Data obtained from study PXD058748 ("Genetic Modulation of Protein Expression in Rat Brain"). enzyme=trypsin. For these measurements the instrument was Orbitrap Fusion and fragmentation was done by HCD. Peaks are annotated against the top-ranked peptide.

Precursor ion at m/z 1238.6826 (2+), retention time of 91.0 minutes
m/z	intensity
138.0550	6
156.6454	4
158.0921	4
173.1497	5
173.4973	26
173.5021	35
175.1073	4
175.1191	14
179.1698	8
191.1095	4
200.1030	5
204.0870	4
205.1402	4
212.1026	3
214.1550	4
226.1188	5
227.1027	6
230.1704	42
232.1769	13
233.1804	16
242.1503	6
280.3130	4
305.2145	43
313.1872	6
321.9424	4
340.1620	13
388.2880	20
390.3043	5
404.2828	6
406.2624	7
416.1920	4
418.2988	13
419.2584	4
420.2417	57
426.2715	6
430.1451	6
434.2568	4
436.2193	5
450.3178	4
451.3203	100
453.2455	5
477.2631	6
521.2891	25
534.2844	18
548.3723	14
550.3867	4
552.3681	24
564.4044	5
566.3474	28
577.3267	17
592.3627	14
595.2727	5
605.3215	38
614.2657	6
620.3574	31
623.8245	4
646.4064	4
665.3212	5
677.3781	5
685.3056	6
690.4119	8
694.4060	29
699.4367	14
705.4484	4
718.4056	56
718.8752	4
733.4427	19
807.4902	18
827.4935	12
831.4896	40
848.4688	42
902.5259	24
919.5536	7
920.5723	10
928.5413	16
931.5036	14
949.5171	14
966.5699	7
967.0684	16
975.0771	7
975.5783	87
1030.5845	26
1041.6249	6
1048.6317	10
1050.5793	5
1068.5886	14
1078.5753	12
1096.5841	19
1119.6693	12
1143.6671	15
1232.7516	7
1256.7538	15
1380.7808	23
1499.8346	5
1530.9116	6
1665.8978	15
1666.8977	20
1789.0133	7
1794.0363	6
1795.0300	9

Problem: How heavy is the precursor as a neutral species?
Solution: 2475.351 Da, i.e. (m/z − 1.00728) × 2.

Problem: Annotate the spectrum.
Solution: y1 +K[TMTpro] at 451.3203, y2 +T at 552.3681, y3 +F at 699.4367, y4 +Q at 827.4935, y5 +T at 928.5413, y6 +L at 1041.6249, y9 +PNQ at 1380.7808, b1 +[TMTpro]-D at 420.2417, b2 +T at 521.2891, b3 +V at 620.3574, b4 +L at 733.4427, b5 +D at 848.4688, b6 +T at 949.5171, b7 +F at 1096.5841, b6-H2O at 931.5036, b7-H2O at 1078.5753, a3 at 592.3627, a4 at 705.4484, a7 at 1068.5886, internal PNQ at 340.1620, internal PNQL at 453.2455, cleaved tag at 305.2145

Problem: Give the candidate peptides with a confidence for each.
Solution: {"[TMTpro]-DTVLDTFPNQLTQFTK[TMTpro]": "99%"}